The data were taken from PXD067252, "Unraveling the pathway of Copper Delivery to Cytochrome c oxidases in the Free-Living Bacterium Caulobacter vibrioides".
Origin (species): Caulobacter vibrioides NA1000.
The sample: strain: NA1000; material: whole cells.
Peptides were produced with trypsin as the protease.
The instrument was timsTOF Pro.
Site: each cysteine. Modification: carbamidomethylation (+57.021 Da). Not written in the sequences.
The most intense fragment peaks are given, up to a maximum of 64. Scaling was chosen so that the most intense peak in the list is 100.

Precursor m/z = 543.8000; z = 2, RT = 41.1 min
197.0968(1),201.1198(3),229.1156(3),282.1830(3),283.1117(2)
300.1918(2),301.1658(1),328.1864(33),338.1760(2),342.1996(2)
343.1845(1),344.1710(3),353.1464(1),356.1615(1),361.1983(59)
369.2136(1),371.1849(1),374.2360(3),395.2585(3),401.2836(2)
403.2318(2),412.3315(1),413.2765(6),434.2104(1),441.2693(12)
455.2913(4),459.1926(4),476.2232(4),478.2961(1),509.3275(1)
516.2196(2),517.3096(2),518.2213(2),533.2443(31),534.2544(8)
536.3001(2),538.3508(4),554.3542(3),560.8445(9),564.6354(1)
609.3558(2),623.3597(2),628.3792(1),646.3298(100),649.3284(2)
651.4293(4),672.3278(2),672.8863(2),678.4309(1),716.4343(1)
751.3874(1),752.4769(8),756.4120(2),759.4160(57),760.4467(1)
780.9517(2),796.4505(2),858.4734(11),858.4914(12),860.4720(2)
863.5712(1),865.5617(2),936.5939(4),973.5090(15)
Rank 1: LDVILGDWR (secure)
Chemical formula: C50H79N13O14
Calculated monoisotopic mass: 1085.5869 Da
Error: -1.4 ppm
Share of listed intensity explained: 75%
Backbone bonds with an ion: 7 of 8
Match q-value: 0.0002
Protein: histidine kinase (CCNA_01846, A0A0H3C988)
Location: 247-255
Precursor neutral mass: 1085.585 Da
Cleavage: one end was not made by the enzyme
Annotation:
  361.1983 y2
  476.2232 y3
  533.2443 y4
  646.3298 y5
  759.4160 y6
  858.4914 y7
  973.5090 y8
  229.1156 b2
  328.1864 b3
  441.2693 b4
  554.3542 b5
  343.1845 y2-H2O
  344.1710 y2-NH3
  459.1926 y3-NH3
  516.2196 y4-NH3
  201.1198 a2
  300.1918 a3
  413.2765 a4